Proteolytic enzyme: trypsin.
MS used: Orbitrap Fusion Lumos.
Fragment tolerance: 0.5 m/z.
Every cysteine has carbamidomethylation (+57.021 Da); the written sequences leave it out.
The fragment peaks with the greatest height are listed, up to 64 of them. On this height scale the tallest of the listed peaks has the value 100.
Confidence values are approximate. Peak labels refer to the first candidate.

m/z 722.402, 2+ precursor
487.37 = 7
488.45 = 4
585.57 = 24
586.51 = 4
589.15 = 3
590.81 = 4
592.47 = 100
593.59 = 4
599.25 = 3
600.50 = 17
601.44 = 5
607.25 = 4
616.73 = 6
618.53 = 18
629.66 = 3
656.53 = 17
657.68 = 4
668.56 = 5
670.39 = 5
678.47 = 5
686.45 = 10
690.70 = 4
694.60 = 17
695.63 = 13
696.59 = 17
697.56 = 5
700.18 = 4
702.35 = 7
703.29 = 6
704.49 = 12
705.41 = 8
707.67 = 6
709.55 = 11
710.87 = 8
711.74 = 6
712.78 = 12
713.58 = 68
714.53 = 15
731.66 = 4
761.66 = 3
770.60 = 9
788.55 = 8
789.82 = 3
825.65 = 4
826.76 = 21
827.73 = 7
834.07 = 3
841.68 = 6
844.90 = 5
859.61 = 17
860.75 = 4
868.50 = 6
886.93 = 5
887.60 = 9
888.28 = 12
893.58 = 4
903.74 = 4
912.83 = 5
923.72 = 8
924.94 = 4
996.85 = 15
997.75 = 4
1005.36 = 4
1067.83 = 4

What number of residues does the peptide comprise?
Residue count: 17.

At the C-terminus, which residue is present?
It is lysine (K).

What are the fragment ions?
- y7, 585.57
- y8 +A, 656.53
- y10 +IG, 826.76
- y12 +GL, 996.85
- y13 +A, 1067.83
- b7, 618.53
- b8 +I, 731.66
- b9 +G, 788.55
- b10 +A, 859.61
- y9-NH3, 696.59
- b6-H2O, 487.37
- b7-H2O, 600.50
- b9-H2O, 770.60
- b10-H2O, 841.68
- y7 isotope, 586.51
- b7-H2O isotope, 601.44
- y8 isotope, 657.68
- y9-NH3 isotope, 697.56
- y10 isotope, 827.73
- b10 isotope, 860.75
- y12 isotope, 997.75

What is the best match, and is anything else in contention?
{"SFAAAGLIGAPGLGGGK": 0.99}